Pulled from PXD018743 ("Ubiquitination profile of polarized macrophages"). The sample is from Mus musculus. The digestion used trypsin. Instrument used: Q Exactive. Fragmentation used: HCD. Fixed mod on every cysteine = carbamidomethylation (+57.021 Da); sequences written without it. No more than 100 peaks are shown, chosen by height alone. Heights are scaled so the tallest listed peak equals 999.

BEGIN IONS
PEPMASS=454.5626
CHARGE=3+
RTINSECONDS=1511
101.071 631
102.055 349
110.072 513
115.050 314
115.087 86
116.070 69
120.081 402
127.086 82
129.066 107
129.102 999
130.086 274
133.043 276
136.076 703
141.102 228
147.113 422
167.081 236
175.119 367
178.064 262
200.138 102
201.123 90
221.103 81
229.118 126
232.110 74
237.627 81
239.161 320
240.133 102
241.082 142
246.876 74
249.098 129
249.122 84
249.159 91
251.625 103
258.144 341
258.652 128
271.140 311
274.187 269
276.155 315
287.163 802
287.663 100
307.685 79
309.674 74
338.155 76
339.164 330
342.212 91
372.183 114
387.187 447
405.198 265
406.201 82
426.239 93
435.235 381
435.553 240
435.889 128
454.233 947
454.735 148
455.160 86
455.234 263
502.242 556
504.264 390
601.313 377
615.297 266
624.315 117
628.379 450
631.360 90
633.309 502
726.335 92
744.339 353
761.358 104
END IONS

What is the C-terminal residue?
That is lysine (K).

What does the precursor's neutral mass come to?
A neutral mass of 1360.666 Da follows from (m/z − 1.00728) × 3.

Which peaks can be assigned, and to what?
y1 +K 147.11, y2 +E 276.16, y3 +E 405.20, y4 +V 504.26, y5 +E 633.31, y6 +Q 761.36, b2 +VK(gg) 342.21, b3 +C 502.24, b3 2+ 251.63, b4 +V 601.31, y1-H2O 129.10, y1-NH3 130.09, y2-H2O 258.14, y3-H2O 387.19, y5-H2O 615.30, y6-NH3 744.34, y6-H2O 2+ 372.18, immonium Q 101.07, immonium E 102.06, immonium C(cam) 133.04, y3 iso1 406.20

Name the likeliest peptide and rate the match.
VK(gg)CVQEVEEK, 99%

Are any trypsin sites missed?
It has none.

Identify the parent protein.
Programmed cell death protein 7 (Pdcd7, Q9WTY1), residues 276 to 285.

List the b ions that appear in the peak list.
b2, b3 and b4.

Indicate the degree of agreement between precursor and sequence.
Using the theoretical m/z of 454.5625, one obtains an error of +0.2 ppm.